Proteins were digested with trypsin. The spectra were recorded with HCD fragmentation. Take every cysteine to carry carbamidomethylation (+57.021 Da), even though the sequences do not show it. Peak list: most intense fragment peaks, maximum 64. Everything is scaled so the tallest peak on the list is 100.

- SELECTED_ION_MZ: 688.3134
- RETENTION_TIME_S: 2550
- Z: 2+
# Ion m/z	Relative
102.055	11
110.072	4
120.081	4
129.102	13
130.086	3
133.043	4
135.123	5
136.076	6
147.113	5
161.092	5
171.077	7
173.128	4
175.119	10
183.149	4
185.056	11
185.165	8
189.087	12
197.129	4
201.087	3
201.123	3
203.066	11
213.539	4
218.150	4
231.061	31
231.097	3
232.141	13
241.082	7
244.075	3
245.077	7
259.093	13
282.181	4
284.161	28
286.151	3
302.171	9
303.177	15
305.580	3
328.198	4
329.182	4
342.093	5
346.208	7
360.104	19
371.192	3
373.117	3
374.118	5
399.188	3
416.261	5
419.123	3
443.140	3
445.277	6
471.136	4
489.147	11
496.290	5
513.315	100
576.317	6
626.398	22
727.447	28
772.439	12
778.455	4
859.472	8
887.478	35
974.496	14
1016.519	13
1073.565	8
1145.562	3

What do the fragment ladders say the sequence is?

The neutral mass is 1374.612 Da for the 2+ precursor at m/z 688.3134.

Reading from the C-terminal end, the y series starts at water plus a proton (19.018):
y1 175.119: +156.101 = R
y2 232.141: +57.022 = G
y3 303.177: +71.036 = A
y4 416.261: +113.084 = L/I
y5 513.315: +97.054 = P
y6 626.398: +113.083 = L/I
y7 727.447: +101.049 = T
y8 887.478: +160.031 = C(+57.02)
y9 1016.519: +129.041 = E
y10 1145.562: +129.043 = E
From the last y ion up to MH+: 230.06 = a mass that would fit D + D

b-ion ladder, read starting at the N-terminus, from a single proton (1.007):
b2 231.061: +230.054 = a mass that would fit D + D
b3 360.104: +129.043 = E
b4 489.147: +129.043 = E

The steps fix (230.054 Da)EECTLPLAGR, where a mass stands for residues that they leave open. L = Leu or Ile.

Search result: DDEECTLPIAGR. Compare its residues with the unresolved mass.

230.054 Da is DD, whose residues add up to 230.054.
Peptide mass: 1374.609 Da (calculated).

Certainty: 99%
Interpreted peaks: y1 (175.119), y2 (232.141), y3 (303.177), y4 (416.261), y5 (513.315), y6 (626.398), y7 (727.447), y8 (887.478), y9 (1016.519), y10 (1145.562), b2 (231.061), b3 (360.104), b4 (489.147), y3-NH3 (286.151), y5-NH3 (496.290), b3-H2O (342.093), b4-H2O (471.136), a2 (203.066), internal EE-CO (231.097), internal EE-H2O (241.082), internal DE (245.077), internal EE (259.093), internal PIA (282.181), internal DEE (374.118), internal EEC (419.123), immonium E (102.055), immonium C(cam) (133.043)